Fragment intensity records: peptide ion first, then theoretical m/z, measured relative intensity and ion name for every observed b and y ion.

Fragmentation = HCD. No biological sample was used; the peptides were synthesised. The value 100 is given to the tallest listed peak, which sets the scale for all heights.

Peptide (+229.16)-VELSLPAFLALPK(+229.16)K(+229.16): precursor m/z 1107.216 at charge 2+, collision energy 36
329.239 = 14 b1, 376.276 = 10 y1, 458.281 = 30 b2, 571.365 = 22 b3, 637.934 = 1 y7++, 658.397 = 67 b4, 673.452 = 4 y8++, 721.979 = 12 y9++, 733.534 = 2 y2, 771.481 = 59 b5,
778.521 = 3 y10++, 822.037 = 1 y11++, 830.586 = 100 y3, 868.534 = 3 b6, 878.579 = 2 y12++, 919.581 = 4 b13++, 939.571 = 10 b7, 943.100 = 1 y13++, 943.670 = 20 y4, 1014.708 = 18 y5,
1086.640 = 11 b8, 1127.792 = 11 y6, 1199.724 = 11 b9, 1270.761 = 16 b10, 1274.860 = 8 y7, 1345.897 = 5 y8, 1383.845 = 12 b11, 1442.950 = 61 y9, 1556.034 = 5 y10, 1643.066 = 6 y11,
1756.150 = 3 y12, 1885.193 = 2 y13

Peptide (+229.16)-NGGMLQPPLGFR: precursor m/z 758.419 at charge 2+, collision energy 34
175.119 = 25 y1, 322.187 = 2 y2, 344.213 = 25 b1, 379.209 = 7 y3, 401.235 = 10 b2, 458.256 = 12 b3, 492.293 = 2 y4, 589.297 = 28 b4, 686.398 = 65 y6, 702.381 = 35 b5,
814.457 = 14 y7, 830.439 = 100 b6, 927.541 = 10 y8, 1058.582 = 3 y9, 1115.603 = 6 y10, 1137.629 = 3 b9, 1172.625 = 19 y11, 1194.650 = 2 b10, 1341.719 = 7 b11

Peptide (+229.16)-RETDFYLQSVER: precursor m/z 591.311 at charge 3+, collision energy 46
175.119 = 43 y1, 193.639 = 8 b1++, 258.161 = 6 b2++, 304.162 = 7 y2, 308.684 = 7 b3++, 366.198 = 100 b4++, 386.271 = 4 b1, 403.230 = 5 y3, 439.732 = 12 b5++, 490.262 = 16 y4,
515.314 = 1 b2, 521.264 = 13 b6++, 577.806 = 4 b7++, 616.362 = 3 b3, 618.321 = 13 y5, 641.835 = 2 b8++, 731.405 = 42 y6, 878.457 = 8 b5, 894.468 = 3 y7, 1041.536 = 7 y8,
1154.604 = 1 b7

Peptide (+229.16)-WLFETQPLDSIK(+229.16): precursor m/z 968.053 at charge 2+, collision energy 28
376.276 = 50 y1, 416.250 = 43 b1, 451.281 = 1 y6++, 489.360 = 8 y2, 529.334 = 45 b2, 576.392 = 100 y3, 676.402 = 25 b3, 691.419 = 13 y4, 805.445 = 35 b4, 901.556 = 88 y6,
906.492 = 20 b5, 1029.614 = 11 y7, 1034.551 = 57 b6, 1130.662 = 24 y8, 1244.688 = 4 b8, 1259.704 = 16 y9, 1359.715 = 38 b9, 1406.773 = 23 y10, 1446.747 = 4 b10, 1519.857 = 16 y11,
1559.831 = 6 b11

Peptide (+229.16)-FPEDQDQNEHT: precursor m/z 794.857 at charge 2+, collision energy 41
257.124 = 37 y2, 372.151 = 5 y6++, 377.239 = 100 b1, 474.291 = 6 b2, 500.210 = 3 y4, 603.334 = 47 b3, 718.361 = 99 b4, 846.419 = 23 b5, 961.446 = 70 b6, 1089.505 = 18 b7,
1203.548 = 17 b8, 1212.476 = 5 y10, 1332.591 = 8 b9

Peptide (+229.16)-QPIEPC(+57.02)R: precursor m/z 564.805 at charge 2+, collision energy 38
175.119 = 33 y1, 335.150 = 1 y2, 358.229 = 100 b1, 386.195 = 2 y6++, 432.202 = 65 y3, 455.282 = 5 b2, 561.245 = 4 y4, 568.366 = 18 b3, 674.329 = 3 y5, 697.408 = 56 b4,
771.382 = 91 y6, 954.492 = 4 b6

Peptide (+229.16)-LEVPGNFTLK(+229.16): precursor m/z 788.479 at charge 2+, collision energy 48
343.254 = 52 b1, 376.276 = 26 y1, 472.297 = 100 b2, 489.360 = 10 y2, 571.365 = 13 b3, 590.407 = 5 y3, 725.440 = 1 b5, 737.476 = 2 y4, 839.482 = 2 b6, 908.540 = 1 y6,
1005.593 = 3 y7

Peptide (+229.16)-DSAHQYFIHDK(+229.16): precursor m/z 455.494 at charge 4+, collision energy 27
314.684 = 56 y3++, 320.666 = 30 b4++, 371.226 = 9 y4++, 376.276 = 46 y1, 384.696 = 41 b5++, 432.229 = 7 b2, 439.570 = 18 y8+++, 443.558 = 20 b9+++, 444.761 = 15 y5++, 466.227 = 55 b6++,
481.900 = 17 b10+++, 491.303 = 100 y2, 503.266 = 21 b3, 526.292 = 41 y6++, 539.761 = 73 b7++, 590.322 = 32 y7++, 596.303 = 28 b8++, 628.362 = 26 y3, 640.325 = 16 b4, 658.851 = 3 y8++,
741.446 = 3 y4, 888.514 = 2 y5

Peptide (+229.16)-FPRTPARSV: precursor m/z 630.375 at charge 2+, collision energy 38
118.086 = 3 y1, 205.118 = 10 y2, 361.219 = 5 y3, 366.224 = 4 b4++, 377.239 = 81 b1, 442.259 = 40 y8++, 450.269 = 5 b6++, 474.291 = 2 b2, 528.319 = 100 b7++, 529.309 = 32 y5,
571.835 = 46 b8++, 731.440 = 4 b4, 883.511 = 16 y8, 899.530 = 5 b6

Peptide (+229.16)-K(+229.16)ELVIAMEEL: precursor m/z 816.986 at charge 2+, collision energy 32
132.102 = 6 y1, 261.145 = 3 y2, 390.187 = 2 y3, 521.357 = 58 b5++, 556.876 = 100 b6++, 587.428 = 3 b1, 622.396 = 31 b7++, 686.917 = 52 b8++, 716.471 = 4 b2, 751.439 = 29 b9++,
829.555 = 6 b3, 928.623 = 11 b4, 1041.707 = 9 b5, 1112.744 = 9 b6, 1243.785 = 3 b7, 1372.827 = 2 b8

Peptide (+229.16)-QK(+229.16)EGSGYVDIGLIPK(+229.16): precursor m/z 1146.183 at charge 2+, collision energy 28
358.229 = 2 b1, 376.276 = 9 y1, 473.328 = 100 y2, 586.413 = 8 y3, 604.837 = 1 b7++, 654.372 = 1 b8++, 699.497 = 1 y4, 711.885 = 13 b9++, 715.487 = 2 b2, 756.518 = 6 y5,
768.427 = 5 b10++, 796.938 = 24 b11++, 844.529 = 6 b3, 853.480 = 24 b12++, 869.602 = 11 y6, 901.551 = 2 b4, 910.022 = 15 b13++, 967.572 = 2 y14++, 984.629 = 2 y7, 988.583 = 2 b5,
1045.604 = 2 b6, 1208.668 = 4 b7, 1307.736 = 4 b8, 1422.763 = 21 b9, 1447.836 = 2 y12, 1535.847 = 5 b10, 1576.878 = 1 y13, 1592.868 = 4 b11, 1705.953 = 15 b12, 1819.037 = 26 b13

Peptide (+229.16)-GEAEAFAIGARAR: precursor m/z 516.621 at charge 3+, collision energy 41
175.119 = 22 y1, 237.151 = 2 y4++, 246.156 = 8 y2, 265.662 = 6 y5++, 287.192 = 3 b1, 322.204 = 9 y6++, 357.722 = 11 y7++, 402.257 = 1 y3, 416.234 = 17 b2, 431.256 = 9 y8++,
466.775 = 19 y9++, 473.294 = 2 y4, 487.271 = 31 b3, 530.316 = 29 y5, 566.815 = 11 y11++, 616.314 = 77 b4, 631.336 = 2 y12++, 643.400 = 12 y6, 651.854 = 9 b11++, 687.351 = 100 b5,
714.437 = 13 y7, 834.419 = 28 b6, 861.505 = 6 y8, 905.457 = 17 b7, 932.542 = 2 y9, 1061.585 = 1 y10

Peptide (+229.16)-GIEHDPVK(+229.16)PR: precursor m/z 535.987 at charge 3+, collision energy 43
175.119 = 7 y1, 272.172 = 10 y2, 287.192 = 11 b1, 315.218 = 1 y3++, 333.692 = 5 b4++, 364.753 = 2 y4++, 391.206 = 9 b5++, 400.276 = 12 b2, 413.279 = 100 y5++, 529.318 = 31 b3,
539.322 = 1 y7++, 629.430 = 2 y3, 666.377 = 5 b4, 728.498 = 2 y4, 781.404 = 26 b5, 825.551 = 11 y5, 940.578 = 1 y6